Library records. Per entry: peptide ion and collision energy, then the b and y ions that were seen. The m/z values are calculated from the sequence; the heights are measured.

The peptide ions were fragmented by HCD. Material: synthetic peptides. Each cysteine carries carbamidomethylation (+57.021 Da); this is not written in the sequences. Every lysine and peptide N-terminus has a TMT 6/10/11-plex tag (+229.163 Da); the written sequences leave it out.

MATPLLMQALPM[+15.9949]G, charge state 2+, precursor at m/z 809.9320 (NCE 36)
223.075 [210] = y2
320.127 [1000] = y3
361.211 [50] = b1
432.248 [60] = b2
433.212 [20] = y4
533.295 [330] = b3
743.432 [380] = b5
856.516 [470] = b6
987.557 [150] = b7
1115.615 [150] = b8
1186.653 [140] = b9

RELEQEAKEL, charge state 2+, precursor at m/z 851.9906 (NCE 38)
386.271 [714] = b1
515.314 [310] = b2
618.402 [393] = y3
628.398 [119] = b3
689.440 [619] = y4
721.922 [667] = b8^2
757.441 [667] = b4
786.443 [1000] = b9^2
818.482 [262] = y5
885.499 [143] = b5
946.541 [369] = y6
1014.542 [440] = b6
1075.583 [143] = y7
1085.579 [179] = b7
1188.667 [155] = y8
1317.710 [202] = y9

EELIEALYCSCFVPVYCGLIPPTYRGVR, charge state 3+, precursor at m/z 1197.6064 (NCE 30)
175.119 [299] = y1
359.213 [208] = b1
473.267 [1000] = y8^2
488.255 [571] = b2
601.339 [428] = b3
614.862 [156] = y11^2
714.424 [480] = b4
776.409 [143] = y13^2
843.466 [455] = b5
874.469 [597] = y15^2
914.503 [610] = b6
945.526 [649] = y8
1027.587 [974] = b7
1190.651 [338] = b8
1201.084 [182] = y20^2
1282.616 [377] = y21^2
1350.681 [234] = b9
1374.677 [428] = y23^2
1439.198 [364] = y24^2
1495.740 [221] = y25^2
1552.282 [247] = y26^2
1843.881 [182] = b13

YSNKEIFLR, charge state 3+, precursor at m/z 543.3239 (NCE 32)
175.119 [540] = y1
288.203 [50] = y2
393.234 [80] = b1
435.271 [30] = y3
476.287 [150] = b4^2
480.266 [30] = b2
517.832 [50] = y6^2
540.808 [1000] = b5^2
548.355 [240] = y4
574.853 [60] = y7^2
597.350 [740] = b6^2
618.369 [240] = y8^2
670.884 [870] = b7^2
727.426 [570] = b8^2
1080.609 [30] = b5

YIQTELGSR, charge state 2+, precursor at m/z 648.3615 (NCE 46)
175.119 [950] = y1
262.151 [60] = y2
319.172 [120] = y3
393.234 [1000] = b1
432.257 [460] = y4
506.318 [640] = b2
561.299 [80] = y5
662.347 [90] = y6
735.424 [250] = b4
790.405 [100] = y7
864.466 [190] = b5
903.489 [90] = y8

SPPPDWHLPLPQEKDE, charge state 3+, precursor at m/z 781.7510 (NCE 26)
317.202 [70] = b1
487.753 [110] = y6^2
523.766 [930] = b7^2
580.309 [1000] = b8^2
592.822 [150] = y8^2
620.345 [20] = y3
628.835 [40] = b9^2
649.364 [130] = y9^2
685.377 [180] = b10^2
717.893 [40] = y10^2
723.387 [300] = b5
810.933 [230] = y11^2
909.467 [180] = b6
974.499 [240] = y6
1014.025 [30] = y15^2
1046.526 [40] = b7
1087.583 [20] = y7
1159.610 [40] = b8
1184.636 [590] = y8
1297.720 [50] = y9

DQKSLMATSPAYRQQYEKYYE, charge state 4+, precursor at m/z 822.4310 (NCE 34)
148.060 [60] = y1
311.124 [160] = y2
345.197 [920] = b1
415.760 [260] = b3^2
459.276 [660] = b4^2
473.256 [180] = b2
515.818 [1000] = b5^2
581.339 [780] = b6^2
616.857 [560] = b7^2
636.685 [120] = b13^3
667.381 [340] = b8^2
679.371 [20] = b14^3
710.897 [500] = b9^2
722.058 [40] = b15^3
759.424 [40] = b10^2
776.412 [20] = b16^3
794.942 [300] = b11^2
819.426 [80] = b17^3
831.445 [240] = y4
849.920 [40] = y10^2
876.474 [100] = b12^2
933.965 [200] = y12^2
938.823 [40] = y19^3
954.524 [20] = b13^2
960.488 [120] = y5
977.481 [120] = y13^2
981.509 [140] = y20^3
1028.005 [120] = y14^2
1063.523 [140] = y15^2
1123.551 [120] = y6
1129.043 [120] = y16^2
1161.670 [40] = b6
1185.586 [40] = y17^2
1228.636 [60] = b17^2
1229.102 [100] = y18^2
1232.707 [40] = b7
1251.609 [60] = y7
1379.668 [60] = y8

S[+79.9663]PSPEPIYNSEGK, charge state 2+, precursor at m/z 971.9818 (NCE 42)
376.276 [350] = y1
397.169 [760] = b1
433.297 [1000] = y2
562.340 [270] = y3
568.811 [70] = y8^2
581.253 [20] = b3
649.372 [430] = y4
681.859 [10] = y10^2
763.415 [320] = y5
773.901 [10] = y12^2
807.349 [70] = b5
926.478 [370] = y6
1039.562 [50] = y7
1136.615 [400] = y8
1265.657 [30] = y9
1362.710 [90] = y10
1449.742 [10] = y11
1546.795 [10] = y12

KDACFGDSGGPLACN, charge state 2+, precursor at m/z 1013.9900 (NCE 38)
133.061 [20] = y1
293.091 [100] = y2
364.129 [20] = y3
574.265 [40] = y5
587.428 [100] = b1
626.823 [550] = b7^2
670.339 [130] = b8^2
698.850 [320] = b9^2
702.455 [260] = b2
727.361 [1000] = b10^2
773.492 [60] = b3
775.887 [250] = b11^2
832.429 [130] = b12^2
867.948 [30] = b13^2
933.523 [60] = b4
1080.591 [30] = b5
1137.613 [30] = b6
1252.640 [150] = b7
1339.672 [30] = b8
1396.693 [50] = b9
1453.715 [100] = b10

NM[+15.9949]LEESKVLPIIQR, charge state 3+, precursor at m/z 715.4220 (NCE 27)
175.119 [667] = y1
626.398 [333] = y5
641.924 [667] = y9^2
703.392 [667] = b8^2
706.445 [667] = y10^2
759.934 [1000] = b9^2

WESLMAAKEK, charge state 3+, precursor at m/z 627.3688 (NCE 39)
376.276 [1000] = y1
416.250 [730] = b1
431.792 [230] = y3^2
467.310 [420] = y4^2
502.829 [460] = y5^2
505.318 [560] = y2
545.292 [660] = b2
568.349 [460] = y6^2
624.891 [340] = y7^2
632.324 [490] = b3
668.407 [870] = y8^2
688.394 [250] = b8^2
732.928 [800] = y9^2
745.408 [450] = b4
752.915 [230] = b9^2
876.449 [350] = b5
933.613 [190] = y4
947.486 [190] = b6
1004.650 [230] = y5
1018.523 [110] = b7
1135.691 [140] = y6
1248.775 [30] = y7
1335.807 [60] = y8

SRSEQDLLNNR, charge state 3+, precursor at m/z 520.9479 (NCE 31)
175.119 [170] = y1
237.155 [70] = b2^2
258.648 [20] = y4^2
280.671 [50] = b3^2
289.162 [40] = y2
345.193 [200] = b4^2
403.205 [170] = y3
409.222 [60] = b5^2
466.735 [1000] = b6^2
516.289 [270] = y4
523.277 [240] = b7^2
579.819 [200] = b8^2
629.373 [450] = y5
636.841 [210] = b9^2
689.378 [20] = b4
693.862 [150] = b10^2
744.400 [140] = y6
872.458 [90] = y7
932.464 [20] = b6
1001.501 [30] = y8
1045.548 [10] = b7
1088.533 [20] = y9